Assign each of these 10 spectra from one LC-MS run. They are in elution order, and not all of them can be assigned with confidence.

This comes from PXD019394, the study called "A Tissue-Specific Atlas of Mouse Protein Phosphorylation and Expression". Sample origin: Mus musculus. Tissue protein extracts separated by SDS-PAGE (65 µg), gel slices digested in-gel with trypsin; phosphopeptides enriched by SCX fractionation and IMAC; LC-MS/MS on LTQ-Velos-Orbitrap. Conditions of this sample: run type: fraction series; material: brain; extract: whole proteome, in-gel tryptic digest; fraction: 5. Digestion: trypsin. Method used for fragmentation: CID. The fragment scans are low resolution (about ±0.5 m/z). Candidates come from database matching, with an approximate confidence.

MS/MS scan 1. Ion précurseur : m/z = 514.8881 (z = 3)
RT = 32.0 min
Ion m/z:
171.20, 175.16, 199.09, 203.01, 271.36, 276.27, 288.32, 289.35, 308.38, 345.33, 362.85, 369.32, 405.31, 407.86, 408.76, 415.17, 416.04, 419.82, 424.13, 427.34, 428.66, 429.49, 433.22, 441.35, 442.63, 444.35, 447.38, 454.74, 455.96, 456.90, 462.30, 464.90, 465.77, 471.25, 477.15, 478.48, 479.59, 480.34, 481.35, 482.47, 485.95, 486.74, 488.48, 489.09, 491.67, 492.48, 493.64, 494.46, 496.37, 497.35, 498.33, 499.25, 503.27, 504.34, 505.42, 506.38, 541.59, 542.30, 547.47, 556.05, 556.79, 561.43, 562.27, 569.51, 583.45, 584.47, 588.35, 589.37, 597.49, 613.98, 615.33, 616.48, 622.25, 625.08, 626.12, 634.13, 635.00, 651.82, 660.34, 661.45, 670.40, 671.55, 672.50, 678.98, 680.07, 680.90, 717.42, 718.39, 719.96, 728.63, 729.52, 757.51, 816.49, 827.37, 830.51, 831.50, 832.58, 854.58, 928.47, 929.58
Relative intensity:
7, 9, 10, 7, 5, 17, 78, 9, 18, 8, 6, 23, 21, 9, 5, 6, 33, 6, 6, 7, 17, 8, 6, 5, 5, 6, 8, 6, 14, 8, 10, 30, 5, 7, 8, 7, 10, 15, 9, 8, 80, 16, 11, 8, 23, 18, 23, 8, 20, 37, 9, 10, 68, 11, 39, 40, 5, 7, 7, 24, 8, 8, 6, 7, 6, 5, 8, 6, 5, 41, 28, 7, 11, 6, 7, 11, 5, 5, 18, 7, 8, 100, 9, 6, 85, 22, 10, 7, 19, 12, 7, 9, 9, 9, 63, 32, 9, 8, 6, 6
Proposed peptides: {"SPDC[+57.0215]THDN[+0.9840]PLETR": "85%"}
Monoisotopic mass: 1541.6416 Da
Source protein: Sodium/potassium-transporting ATPase subunit alpha-3 (Atp1a3, Q6PIC6)
Residues: 218-230
Explained peaks:
680.07  y11++
485.95  y12+++
464.90  b8++
615.33  y5+
491.67  y8++
405.31  y3+
308.38  y5++
276.27  y2+
728.63  y12++
634.13  b11++
622.25  y10++
175.16  y1+
542.30  y9++
616.48  y5+ M+1
928.47  b8+

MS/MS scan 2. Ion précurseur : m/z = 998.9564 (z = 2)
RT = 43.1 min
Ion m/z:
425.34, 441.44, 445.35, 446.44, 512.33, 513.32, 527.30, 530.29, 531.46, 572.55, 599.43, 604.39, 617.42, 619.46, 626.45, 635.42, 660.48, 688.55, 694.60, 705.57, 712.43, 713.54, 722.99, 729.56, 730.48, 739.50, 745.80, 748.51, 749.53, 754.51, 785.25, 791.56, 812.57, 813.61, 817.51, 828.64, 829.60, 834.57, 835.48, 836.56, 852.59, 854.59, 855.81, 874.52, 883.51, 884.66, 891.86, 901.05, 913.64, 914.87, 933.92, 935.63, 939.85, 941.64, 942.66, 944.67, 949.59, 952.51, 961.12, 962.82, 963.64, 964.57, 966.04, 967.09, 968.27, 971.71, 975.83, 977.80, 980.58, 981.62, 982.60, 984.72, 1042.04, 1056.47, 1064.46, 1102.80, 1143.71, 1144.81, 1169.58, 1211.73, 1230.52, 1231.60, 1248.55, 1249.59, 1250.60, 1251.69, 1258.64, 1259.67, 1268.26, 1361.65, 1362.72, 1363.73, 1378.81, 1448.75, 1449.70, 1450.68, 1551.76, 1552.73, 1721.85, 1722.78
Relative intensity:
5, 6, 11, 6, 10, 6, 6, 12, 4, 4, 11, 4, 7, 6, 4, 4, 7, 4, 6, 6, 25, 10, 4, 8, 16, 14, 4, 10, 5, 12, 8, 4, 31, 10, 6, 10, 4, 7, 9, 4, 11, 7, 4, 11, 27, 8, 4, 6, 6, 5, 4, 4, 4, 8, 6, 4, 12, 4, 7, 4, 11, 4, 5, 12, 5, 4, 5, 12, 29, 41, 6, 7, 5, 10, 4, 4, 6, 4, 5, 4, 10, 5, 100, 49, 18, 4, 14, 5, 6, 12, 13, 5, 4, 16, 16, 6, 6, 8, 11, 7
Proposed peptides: {"TVM[+15.9949]SLSLPSDGTGDSSPGSGK with an M+1 precursor": "90%"}
Monoisotopic mass: 1994.9103 Da
Source protein: G protein-regulated inducer of neurite outgrowth 3 (Gprin3, Q8BWS5)
Residues: 590-610
Explained peaks:
1248.55  y14+
1249.59  y14+ M+1
1448.75  y16+
1449.70  y16+ M+1
730.48  b7-H2O+
949.59  y11+
1361.65  y15+
530.29  b5-H2O+
445.35  y5+
874.52  y10-H2O+
748.51  b7+
1230.52  y14-H2O+
617.42  b6-H2O+
1551.76  b16+
817.51  a8+
619.46  y7+
749.53  b7+ M+1
1064.46  y12+
791.56  y9+
531.46  b5-H2O+ M+1
635.42  b6+

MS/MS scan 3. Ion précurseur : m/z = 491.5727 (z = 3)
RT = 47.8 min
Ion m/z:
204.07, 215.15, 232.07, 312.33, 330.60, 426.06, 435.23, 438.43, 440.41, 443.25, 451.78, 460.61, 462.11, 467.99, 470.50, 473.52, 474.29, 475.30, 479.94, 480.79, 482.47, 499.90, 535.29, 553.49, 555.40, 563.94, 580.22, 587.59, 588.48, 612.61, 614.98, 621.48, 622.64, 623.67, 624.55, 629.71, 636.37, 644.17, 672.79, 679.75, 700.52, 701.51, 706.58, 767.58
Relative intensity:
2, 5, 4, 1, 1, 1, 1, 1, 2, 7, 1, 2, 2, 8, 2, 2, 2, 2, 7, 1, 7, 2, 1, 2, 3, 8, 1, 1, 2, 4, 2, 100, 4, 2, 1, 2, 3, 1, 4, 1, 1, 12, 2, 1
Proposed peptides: {"AC[+57.0215]N[+0.9840]QLGQFLQHR": "80%", "AC[+57.0215]NQ[+0.9840]LGQFLQHR": "15%"}
The doubt is over which residue is modified.
Explained peaks, assuming the first:
621.48  y10++
701.51  y11++
563.94  y9++
232.07  b2+
499.90  y8++
440.41  y3+
475.30  b4+
553.49  y4+
588.48  b5+

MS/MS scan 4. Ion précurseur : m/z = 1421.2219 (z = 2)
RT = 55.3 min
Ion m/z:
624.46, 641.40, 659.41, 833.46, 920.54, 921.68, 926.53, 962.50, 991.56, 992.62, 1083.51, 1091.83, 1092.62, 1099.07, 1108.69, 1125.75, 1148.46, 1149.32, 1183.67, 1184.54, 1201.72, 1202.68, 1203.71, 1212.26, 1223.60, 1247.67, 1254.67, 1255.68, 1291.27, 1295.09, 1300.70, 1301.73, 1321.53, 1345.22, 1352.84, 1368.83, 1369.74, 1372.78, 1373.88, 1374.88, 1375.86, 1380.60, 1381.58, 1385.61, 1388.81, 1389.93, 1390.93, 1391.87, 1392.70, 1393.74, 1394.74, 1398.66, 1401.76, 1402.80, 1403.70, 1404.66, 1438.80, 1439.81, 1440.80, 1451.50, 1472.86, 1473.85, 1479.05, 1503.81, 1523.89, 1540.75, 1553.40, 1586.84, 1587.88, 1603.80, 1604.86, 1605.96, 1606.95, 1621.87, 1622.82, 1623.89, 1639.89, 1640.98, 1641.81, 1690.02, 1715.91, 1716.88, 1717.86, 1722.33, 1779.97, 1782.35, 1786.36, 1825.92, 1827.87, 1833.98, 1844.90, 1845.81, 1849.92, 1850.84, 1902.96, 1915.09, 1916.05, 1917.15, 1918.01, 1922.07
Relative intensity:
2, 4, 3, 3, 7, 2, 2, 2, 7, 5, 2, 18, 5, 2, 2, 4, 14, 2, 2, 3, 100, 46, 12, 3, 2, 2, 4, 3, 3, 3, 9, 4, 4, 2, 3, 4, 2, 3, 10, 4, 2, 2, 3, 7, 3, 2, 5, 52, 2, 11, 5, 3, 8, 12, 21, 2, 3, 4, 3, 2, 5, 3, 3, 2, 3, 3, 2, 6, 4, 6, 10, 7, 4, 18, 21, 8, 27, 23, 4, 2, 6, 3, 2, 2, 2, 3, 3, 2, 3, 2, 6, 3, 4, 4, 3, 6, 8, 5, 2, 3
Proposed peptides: {"GTTSAQLPGLAQENATVPIASSQEEAAAK with an M+1 precursor": "90%", "GTTSAQLPGLAQEN[+0.9840]ATVPIASSQEEAAAK": "5%"}
Either deamidation, or the instrument picked a heavier isotope.
Monoisotopic mass: 2839.4199 Da
Source protein: Protein phosphatase 1 regulatory subunit 21 (Ppp1r21, Q3TDD9)
Residues: 606-634
Explained peaks, assuming the first:
1201.72  y12+
1202.68  y12+ M+1
1639.89  b17+
1640.98  b17+ M+1
1622.82  b17-NH3+
1091.83  y22++
1621.87  b17-H2O+
1148.46  y23++
1300.70  y13+
1401.76  y14+
1916.05  y19+ M+1
1623.89  b17-NH3+ M+1
991.56  y10+
920.54  y9+
1915.09  y19+
1586.84  y16+
1715.91  y17+
992.62  y10+ M+1
1472.86  y15+
1254.67  b13+
641.40  b7-H2O+
1301.73  y13+ M+1
1439.81  b15+
1125.75  b12+
1587.88  y16+ M+1
1368.83  b14+
1291.27  y26++
1473.85  y15+ M+1
659.41  b7+
1716.88  y17+ M+1
1255.68  b13+ M+1
833.46  y8+
1540.75  b16+
1440.80  b15+ M+1
1523.89  b16-NH3+
1183.67  y12-H2O+
921.68  y9+ M+1
1369.74  b14+ M+1
1825.92  y18-H2O+
1108.69  b12-NH3+
926.53  b10+

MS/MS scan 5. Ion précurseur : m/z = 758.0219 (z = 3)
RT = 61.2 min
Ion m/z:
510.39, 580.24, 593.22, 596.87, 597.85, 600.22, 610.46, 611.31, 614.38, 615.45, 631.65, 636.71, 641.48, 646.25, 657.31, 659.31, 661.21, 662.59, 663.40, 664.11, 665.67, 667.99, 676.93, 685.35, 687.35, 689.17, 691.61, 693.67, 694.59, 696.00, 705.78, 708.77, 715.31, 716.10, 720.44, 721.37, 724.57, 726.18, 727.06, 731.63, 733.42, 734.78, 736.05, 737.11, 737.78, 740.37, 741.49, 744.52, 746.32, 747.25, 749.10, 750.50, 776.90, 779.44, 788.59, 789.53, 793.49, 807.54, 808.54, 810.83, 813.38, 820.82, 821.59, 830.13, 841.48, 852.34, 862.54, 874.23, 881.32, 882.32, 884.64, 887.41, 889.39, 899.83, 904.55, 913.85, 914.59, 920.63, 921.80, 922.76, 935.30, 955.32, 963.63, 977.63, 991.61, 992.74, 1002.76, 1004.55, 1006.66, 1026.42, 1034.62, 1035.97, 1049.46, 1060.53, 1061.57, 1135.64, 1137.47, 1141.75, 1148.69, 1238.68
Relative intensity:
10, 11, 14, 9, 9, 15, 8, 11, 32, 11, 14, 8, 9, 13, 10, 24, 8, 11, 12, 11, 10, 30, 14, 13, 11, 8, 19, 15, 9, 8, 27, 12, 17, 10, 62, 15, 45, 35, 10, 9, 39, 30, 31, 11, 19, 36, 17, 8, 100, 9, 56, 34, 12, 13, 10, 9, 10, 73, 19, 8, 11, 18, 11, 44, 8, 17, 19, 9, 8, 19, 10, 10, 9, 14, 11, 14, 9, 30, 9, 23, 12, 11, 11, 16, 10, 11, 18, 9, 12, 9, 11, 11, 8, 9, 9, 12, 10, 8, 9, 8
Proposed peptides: {"GENQGQTFTC[+71.0371]GSALSPITDFK": "70%"}
Explained peaks:
807.54  y7+
720.44  y6+
724.57  b14-H2O++
830.13  y15++
733.42  b14++
614.38  b6+
667.99  b13-H2O++
920.63  y8+
922.76  y17++
862.54  b8+
808.54  y7+ M+1
715.31  b7+
721.37  y6+ M+1
676.93  b13++
1135.64  y11+
776.90  b15++
615.45  b6+ M+1
991.61  y9+
510.39  y4+
641.48  b12++
597.85  b11++
921.80  y8+ M+1

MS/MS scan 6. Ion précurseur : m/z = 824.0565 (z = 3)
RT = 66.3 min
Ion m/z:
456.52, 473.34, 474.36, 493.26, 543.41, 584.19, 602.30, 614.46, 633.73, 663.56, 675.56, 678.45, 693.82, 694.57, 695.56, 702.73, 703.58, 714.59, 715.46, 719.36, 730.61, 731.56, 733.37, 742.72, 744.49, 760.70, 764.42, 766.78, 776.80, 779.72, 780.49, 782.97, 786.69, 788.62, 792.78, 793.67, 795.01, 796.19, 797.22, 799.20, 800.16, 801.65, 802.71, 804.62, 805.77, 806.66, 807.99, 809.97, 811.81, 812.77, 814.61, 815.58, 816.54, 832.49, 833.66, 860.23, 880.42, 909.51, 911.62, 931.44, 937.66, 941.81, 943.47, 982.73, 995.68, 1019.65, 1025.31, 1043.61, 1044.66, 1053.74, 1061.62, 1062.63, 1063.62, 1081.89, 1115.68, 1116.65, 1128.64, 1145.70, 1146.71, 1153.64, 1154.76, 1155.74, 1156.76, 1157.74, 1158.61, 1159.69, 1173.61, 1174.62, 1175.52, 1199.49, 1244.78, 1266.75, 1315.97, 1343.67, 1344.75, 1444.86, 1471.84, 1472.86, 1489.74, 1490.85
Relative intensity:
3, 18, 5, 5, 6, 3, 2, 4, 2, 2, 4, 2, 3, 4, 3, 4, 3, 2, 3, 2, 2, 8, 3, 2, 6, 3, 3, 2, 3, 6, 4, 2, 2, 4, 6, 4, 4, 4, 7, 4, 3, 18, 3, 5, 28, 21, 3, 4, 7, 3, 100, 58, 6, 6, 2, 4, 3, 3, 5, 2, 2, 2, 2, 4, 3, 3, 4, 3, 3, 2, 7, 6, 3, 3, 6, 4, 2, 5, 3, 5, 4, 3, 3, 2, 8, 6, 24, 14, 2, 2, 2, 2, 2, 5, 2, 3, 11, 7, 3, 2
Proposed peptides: {"AGSEEC[+57.0215]VFYTDEVASPLAPDLAK with an M+1 precursor": "90%"}
Monoisotopic mass: 2468.1417 Da
Source protein: Protein MTSS 2 (Mtss2, Q6P9S0)
Residues: 573-595
Explained peaks:
814.61  b15-H2O++
543.41  y5+
911.62  y9+
614.46  y6+
733.37  b7+
880.42  b8+

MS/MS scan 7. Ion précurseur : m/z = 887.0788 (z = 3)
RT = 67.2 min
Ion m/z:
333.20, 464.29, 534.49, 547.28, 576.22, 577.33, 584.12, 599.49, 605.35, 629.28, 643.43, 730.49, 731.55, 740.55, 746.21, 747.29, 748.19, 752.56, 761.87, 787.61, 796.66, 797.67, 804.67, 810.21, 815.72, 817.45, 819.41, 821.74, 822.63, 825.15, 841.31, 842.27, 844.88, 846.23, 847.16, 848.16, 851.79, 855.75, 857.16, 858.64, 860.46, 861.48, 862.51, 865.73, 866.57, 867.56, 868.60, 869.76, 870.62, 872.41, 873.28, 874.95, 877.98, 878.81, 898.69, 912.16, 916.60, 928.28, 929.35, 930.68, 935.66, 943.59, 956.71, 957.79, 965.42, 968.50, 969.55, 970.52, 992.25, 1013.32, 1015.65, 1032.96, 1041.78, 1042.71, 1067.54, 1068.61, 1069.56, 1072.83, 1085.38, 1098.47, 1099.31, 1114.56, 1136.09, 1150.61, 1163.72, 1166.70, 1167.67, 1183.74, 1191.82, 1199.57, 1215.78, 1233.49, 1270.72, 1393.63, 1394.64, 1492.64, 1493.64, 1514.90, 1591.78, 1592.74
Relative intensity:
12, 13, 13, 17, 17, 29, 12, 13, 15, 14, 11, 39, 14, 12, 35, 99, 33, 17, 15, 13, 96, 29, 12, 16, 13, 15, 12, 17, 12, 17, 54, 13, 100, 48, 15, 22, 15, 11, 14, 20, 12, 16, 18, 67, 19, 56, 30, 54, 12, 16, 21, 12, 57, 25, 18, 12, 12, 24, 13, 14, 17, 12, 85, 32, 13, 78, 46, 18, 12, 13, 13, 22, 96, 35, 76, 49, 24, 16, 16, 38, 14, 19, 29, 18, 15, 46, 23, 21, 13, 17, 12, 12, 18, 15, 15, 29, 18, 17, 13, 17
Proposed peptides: {"NFAMIGLGC[+57.0215]GEGGEVVVTDM[+15.9949]DTIEK with an M+1 precursor": "90%", "N[+0.9840]FAMIGLGC[+57.0215]GEGGEVVVTDM[+15.9949]DTIEK": "10%"}
Either deamidation, or the instrument picked a heavier isotope.
Monoisotopic mass: 2657.2023 Da
Source protein: Ubiquitin-like modifier-activating enzyme 1 (Uba1, Q02053)
Residues: 486-510
Explained peaks, assuming the first:
747.29  b7+ or b15++
1041.78  y20++
796.66  b16++
956.71  y18++
968.50  y8+
1067.54  y9+
867.56  y7+
1068.61  y9+ M+1
846.23  b17++
969.55  y8+ M+1
1166.70  y10+
1098.47  y21++
868.60  y7+ M+1
1492.64  b15+
577.33  b5+
928.28  y17++
1167.67  y10+ M+1
848.16  y16++
1150.61  b11+
1493.64  b15+ M+1
752.56  y6+
1393.63  b14+
605.35  y5+
1163.72  y22++
1013.32  y19++
464.29  b4+
534.49  y9++
1591.78  b16+
819.41  y15++
333.20  b3+

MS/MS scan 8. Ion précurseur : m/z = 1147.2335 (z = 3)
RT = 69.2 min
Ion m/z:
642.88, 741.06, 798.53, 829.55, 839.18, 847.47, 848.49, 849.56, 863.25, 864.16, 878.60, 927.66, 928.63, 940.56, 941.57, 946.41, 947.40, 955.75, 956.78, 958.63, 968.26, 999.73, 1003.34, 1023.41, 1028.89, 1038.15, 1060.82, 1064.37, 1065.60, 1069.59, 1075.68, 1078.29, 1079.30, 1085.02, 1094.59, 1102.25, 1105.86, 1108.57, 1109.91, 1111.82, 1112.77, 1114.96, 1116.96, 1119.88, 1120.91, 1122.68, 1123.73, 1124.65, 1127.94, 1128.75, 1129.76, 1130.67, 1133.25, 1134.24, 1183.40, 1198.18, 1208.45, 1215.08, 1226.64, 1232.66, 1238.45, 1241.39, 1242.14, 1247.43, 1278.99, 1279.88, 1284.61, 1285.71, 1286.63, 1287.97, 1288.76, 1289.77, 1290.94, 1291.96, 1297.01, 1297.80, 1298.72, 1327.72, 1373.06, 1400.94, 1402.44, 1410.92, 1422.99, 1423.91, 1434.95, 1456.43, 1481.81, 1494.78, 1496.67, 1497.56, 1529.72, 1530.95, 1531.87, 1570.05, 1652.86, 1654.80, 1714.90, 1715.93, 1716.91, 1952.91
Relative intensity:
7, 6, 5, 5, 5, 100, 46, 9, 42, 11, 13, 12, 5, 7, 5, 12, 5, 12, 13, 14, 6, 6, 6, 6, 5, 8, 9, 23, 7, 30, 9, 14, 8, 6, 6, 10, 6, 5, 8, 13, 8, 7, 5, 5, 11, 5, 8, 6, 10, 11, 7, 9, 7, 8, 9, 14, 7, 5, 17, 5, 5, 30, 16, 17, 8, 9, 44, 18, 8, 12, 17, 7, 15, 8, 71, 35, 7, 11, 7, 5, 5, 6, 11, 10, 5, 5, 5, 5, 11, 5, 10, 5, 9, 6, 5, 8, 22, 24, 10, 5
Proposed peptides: {"AASAFFTYVSLNQEGKPM[+15.9949]PVPQ[+0.9840]LVPETEDEK": "30%", "AASAFFTYVSLN[+0.9840]QEGKPM[+15.9949]PVPQLVPETEDEK": "25%", "AASAFFTYVSLNQ[+0.9840]EGKPM[+15.9949]PVPQLVPETEDEK": "15%"}
The doubt is over which residue is modified.
Explained peaks, assuming the first:
847.47  y7+
1297.01  b24++
848.49  y7+ M+1
863.25  y15++
1241.39  y22++
1715.93  b16+ M+1
1714.90  b16+
1078.29  b20++
1198.18  y21++
958.63  b9+
946.41  y8+
927.66  y16++
1496.67  y26++
1529.72  b14+
1130.67  a11+
1075.68  y19-H2O++
940.56  b9-H2O+
1481.81  y13+
947.40  y8+ M+1
1400.94  b13+

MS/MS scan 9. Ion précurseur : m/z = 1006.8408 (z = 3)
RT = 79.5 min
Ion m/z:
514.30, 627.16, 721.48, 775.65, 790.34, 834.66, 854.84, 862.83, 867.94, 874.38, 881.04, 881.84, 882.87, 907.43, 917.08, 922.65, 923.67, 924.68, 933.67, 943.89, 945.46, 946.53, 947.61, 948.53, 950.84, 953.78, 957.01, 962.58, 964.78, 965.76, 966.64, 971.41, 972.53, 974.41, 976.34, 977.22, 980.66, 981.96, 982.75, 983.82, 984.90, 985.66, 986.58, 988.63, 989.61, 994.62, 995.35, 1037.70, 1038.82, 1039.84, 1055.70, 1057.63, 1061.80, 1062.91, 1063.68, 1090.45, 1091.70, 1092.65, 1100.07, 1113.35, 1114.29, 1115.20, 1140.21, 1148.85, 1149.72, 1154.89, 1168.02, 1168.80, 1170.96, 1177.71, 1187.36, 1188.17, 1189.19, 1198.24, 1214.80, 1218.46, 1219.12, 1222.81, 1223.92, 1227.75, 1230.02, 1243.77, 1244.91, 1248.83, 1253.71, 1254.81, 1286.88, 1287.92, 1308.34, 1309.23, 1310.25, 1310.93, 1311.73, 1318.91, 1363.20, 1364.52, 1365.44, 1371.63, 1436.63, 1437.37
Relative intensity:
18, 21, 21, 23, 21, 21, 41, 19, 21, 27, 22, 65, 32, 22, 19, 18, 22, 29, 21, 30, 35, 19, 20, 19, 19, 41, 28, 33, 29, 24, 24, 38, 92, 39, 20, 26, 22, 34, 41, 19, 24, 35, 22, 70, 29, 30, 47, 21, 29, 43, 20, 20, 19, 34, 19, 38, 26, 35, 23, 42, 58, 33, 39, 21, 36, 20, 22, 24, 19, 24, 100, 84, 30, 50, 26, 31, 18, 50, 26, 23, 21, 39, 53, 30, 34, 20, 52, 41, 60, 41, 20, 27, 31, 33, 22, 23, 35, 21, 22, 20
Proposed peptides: {"EFANIHPFVPLDQAQGYQQLFQGLEK with an M+1 precursor": "30%", "EFANIHPFVPLDQAQ[+0.9840]GYQQLFQGLEK": "25%", "EFANIHPFVPLDQAQGYQ[+0.9840]QLFQGLEK": "15%", "EFANIHPFVPLDQ[+0.9840]AQGYQQLFQGLEK": "10%"}
Explained peaks, assuming the first:
1286.88  b22++
1222.81  b21++
854.84  b15++
1090.45  y9+
1092.65  b19++
981.96  y17++
1253.71  y10+
962.58  y8+
964.78  b17++
1371.63  b24++ or y24++
790.34  b14++
834.66  y7+
933.67  y16++
721.48  y6+
1254.81  y10+ M+1
1055.70  b9+

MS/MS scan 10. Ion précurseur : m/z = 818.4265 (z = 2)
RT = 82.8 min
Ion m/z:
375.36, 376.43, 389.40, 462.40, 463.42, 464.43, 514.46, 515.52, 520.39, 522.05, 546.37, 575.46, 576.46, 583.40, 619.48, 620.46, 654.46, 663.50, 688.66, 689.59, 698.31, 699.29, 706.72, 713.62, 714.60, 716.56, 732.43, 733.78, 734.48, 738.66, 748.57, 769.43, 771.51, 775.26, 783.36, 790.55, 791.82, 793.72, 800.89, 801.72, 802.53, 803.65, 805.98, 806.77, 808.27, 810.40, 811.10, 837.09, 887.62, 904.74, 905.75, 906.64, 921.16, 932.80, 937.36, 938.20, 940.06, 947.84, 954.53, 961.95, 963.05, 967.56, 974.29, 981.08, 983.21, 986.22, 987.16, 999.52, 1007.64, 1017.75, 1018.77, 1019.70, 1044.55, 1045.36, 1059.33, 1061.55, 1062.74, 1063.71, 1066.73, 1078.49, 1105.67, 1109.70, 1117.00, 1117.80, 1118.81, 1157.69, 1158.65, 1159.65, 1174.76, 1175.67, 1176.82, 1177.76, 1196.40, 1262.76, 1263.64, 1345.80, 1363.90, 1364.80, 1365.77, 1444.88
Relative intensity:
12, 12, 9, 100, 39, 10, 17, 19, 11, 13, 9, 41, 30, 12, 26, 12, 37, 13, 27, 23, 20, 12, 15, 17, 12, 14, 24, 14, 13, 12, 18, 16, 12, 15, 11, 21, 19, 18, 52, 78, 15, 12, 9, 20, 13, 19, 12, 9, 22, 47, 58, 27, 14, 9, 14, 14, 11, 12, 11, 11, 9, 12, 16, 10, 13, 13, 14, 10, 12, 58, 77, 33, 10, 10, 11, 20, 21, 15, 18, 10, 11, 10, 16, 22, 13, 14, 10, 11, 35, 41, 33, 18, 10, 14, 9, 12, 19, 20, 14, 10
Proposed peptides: {"C[+71.0371]VDMVISELISTVR": "70%"}
Explained peaks:
462.40  y4+
1017.75  y9+
904.74  y8+
575.46  y5+
463.42  y4+ M+1
1174.76  b10+
688.66  y6+
619.48  b5+
732.43  b6+
887.62  y8-NH3+
1061.55  b9+
375.36  y3+
620.46  b5+ M+1
520.39  b4+
389.40  b3+